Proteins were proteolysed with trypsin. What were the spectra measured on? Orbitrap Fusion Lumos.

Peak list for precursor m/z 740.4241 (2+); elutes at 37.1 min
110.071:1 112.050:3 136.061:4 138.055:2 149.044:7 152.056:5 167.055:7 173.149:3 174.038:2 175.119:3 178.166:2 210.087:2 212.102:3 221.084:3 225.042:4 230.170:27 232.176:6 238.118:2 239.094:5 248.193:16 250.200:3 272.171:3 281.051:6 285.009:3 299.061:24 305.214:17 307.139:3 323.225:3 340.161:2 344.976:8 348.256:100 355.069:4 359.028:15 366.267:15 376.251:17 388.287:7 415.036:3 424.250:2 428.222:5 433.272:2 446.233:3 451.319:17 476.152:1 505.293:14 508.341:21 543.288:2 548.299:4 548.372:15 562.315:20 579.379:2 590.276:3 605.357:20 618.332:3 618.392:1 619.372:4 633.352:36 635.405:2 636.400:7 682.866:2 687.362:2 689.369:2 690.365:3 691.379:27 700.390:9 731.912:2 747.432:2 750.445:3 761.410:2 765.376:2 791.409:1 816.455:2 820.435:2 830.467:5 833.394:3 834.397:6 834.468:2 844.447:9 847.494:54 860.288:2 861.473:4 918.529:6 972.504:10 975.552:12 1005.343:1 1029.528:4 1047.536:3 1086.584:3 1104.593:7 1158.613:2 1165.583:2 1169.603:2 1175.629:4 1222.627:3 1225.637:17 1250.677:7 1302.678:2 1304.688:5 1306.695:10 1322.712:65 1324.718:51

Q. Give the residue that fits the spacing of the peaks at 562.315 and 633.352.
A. With a residue mass of 71.037, alanine (A) matches the gap of 71.037.

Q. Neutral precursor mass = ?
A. Using (m/z − 1.00728) × 2, the mass is 1478.834 Da.

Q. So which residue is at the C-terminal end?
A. Lysine (K).

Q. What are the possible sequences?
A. (+304.21)-AEGAPNQGK(+304.21)
Estimated confidence: secure, 99%

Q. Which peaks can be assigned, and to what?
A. 348.256 -> a1; 847.494 -> y5; 633.352 -> b4; 508.341 -> y2; 562.315 -> b3; 605.357 -> a4; 305.214 -> cleaved tag; 376.251 -> b1; 451.319 -> y1; 505.293 -> b2; 975.552 -> y7; 972.504 -> b7; 844.447 -> b6; 636.400 -> y3; 1104.593 -> y8; 918.529 -> y6; 830.467 -> y5-NH3; 619.372 -> y3-NH3; 1029.528 -> b8; 1086.584 -> y8-H2O; 750.445 -> y4; 340.161 -> internal PNQ; 731.912 -> prec-NH3++; 424.250 -> y5++; 816.455 -> a6; 618.392 -> y3-H2O